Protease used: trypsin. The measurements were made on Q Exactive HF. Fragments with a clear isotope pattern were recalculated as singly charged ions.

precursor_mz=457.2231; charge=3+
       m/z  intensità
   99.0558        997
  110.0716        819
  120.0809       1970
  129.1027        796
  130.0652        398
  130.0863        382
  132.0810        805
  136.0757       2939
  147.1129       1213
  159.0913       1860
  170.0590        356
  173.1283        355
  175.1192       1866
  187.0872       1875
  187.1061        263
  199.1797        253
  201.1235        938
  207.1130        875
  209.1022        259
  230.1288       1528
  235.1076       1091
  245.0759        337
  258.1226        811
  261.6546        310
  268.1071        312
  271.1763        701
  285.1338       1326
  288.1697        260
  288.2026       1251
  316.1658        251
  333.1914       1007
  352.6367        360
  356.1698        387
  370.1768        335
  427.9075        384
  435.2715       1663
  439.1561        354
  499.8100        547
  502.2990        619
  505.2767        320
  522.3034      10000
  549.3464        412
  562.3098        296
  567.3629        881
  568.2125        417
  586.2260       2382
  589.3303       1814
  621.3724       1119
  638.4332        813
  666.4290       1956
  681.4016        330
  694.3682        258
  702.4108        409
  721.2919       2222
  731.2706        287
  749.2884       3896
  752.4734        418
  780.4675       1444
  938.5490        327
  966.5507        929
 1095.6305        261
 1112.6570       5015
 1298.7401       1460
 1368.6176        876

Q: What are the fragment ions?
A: imm. H at 110.07, imm. F at 120.08, imm. Y at 136.08, y1 at 175.12, internal VS at 187.11, internal SF-CO at 207.11, internal HA at 209.10, internal SF at 235.11, y4++ at 261.65, y2-NH3 at 271.18, b2 at 285.13, y2 at 288.20, b3 at 356.17, y3 at 435.27, internal HADD at 439.16, y4-NH3 at 505.28, y4 at 522.30, b5-H2O at 568.21, b5 at 586.23, y5 at 621.37, a6 at 721.29, b6 at 749.29

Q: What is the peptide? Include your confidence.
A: FHADDYVSFLR
Est. probability: 0.99

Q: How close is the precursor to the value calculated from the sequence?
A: Calculated m/z 457.2227 implies an error of +0.9 ppm.